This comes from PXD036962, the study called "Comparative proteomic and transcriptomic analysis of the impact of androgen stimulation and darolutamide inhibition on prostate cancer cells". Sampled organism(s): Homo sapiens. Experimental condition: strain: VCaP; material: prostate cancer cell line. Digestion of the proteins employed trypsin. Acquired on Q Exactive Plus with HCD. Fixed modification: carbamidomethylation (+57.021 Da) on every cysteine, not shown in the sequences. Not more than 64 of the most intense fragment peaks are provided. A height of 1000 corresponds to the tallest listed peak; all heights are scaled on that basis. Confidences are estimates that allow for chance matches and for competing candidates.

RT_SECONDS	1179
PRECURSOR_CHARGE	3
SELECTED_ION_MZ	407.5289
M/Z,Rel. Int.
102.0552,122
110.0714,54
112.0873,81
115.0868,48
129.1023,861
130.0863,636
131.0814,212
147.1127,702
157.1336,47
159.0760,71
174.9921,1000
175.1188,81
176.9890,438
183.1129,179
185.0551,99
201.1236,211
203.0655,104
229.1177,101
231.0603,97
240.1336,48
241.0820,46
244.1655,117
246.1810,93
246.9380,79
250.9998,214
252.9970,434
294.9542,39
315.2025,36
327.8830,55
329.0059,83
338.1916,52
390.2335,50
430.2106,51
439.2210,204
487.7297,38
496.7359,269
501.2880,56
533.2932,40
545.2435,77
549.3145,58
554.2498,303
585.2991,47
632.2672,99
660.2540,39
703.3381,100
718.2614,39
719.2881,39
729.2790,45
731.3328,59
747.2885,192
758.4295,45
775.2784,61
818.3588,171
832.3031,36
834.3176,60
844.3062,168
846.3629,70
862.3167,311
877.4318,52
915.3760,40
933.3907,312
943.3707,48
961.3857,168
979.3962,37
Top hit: LDDSDREGSVK
Estimated probability: 99%
Close rivals: none in contention
PTMs: none
Formula: C48H81N15O22
Calculated mass: 1219.5681 Da
Explained intensity: 40%
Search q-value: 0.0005
Protein's organism: Homo sapiens
Measured neutral mass: 1219.565 Da
Order not fixed by the main ion series: S4-D5, R6-E7, G8-S9
Ion assignments: 102.0552 [imm(E)], 112.0873 [imm(R-NH3)], 129.1023 [y1-H2O+], 130.0863 [y1-NH3+], 147.1127 [y1+], 201.1236 [a2+], 229.1177 [b2+], 246.1810 [y2+], 315.2025 [y3-H2O+], 338.1916 [y6++], 390.2335 [y4+], 439.2210 [y8++], 487.7297 [y9-H2O++], 496.7359 [y9++], 545.2435 [y10-H2O++], 554.2498 [y10++], 877.4318 [y8+]